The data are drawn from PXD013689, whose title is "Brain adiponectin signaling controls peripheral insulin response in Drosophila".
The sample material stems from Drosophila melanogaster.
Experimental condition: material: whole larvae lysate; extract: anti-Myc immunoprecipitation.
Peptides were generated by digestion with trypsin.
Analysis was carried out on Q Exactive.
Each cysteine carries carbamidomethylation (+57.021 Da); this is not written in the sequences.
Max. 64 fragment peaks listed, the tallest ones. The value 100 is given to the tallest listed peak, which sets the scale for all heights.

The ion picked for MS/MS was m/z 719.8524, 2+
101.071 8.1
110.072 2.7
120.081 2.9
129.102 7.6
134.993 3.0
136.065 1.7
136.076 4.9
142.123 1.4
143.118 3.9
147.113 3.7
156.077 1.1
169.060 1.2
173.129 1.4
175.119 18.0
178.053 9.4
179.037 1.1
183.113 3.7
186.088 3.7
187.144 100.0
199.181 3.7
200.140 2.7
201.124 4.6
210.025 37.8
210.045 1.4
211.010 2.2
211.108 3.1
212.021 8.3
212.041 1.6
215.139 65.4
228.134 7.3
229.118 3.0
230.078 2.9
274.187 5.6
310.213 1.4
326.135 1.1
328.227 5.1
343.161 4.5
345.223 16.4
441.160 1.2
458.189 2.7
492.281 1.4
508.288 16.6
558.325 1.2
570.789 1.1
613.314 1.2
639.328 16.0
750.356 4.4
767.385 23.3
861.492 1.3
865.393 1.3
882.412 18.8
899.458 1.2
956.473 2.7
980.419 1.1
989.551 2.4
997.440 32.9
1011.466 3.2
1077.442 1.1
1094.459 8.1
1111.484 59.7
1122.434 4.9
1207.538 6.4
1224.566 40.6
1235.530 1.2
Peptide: TLLNDDQMYAVR, 99%
Calculated monoisotopic mass: 1437.6922 Da
Precursor error: -1.4 ppm
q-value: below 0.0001
Organism: Drosophila melanogaster
Order not shown by the fragments: T1-L2
Matched peaks: 175.119 is y1, 274.187 is y2, 345.223 is y3, 508.288 is y4, 639.328 is y5, 767.385 is y6, 882.412 is y7, 997.440 is y8, 1111.484 is y9, 1224.566 is y10, 215.139 is b2, 328.227 is b3, 750.356 is y6-NH3, 865.393 is y7-NH3, 980.419 is y8-NH3, 1094.459 is y9-NH3, 1207.538 is y10-NH3, 310.213 is b3-H2O, 187.144 is a2, 200.140 is internal LN-CO, 228.134 is internal LN, 230.078 is internal ND, 343.161 is internal LND, 458.189 is internal LNDD, 101.071 is imm Q, 136.076 is imm Y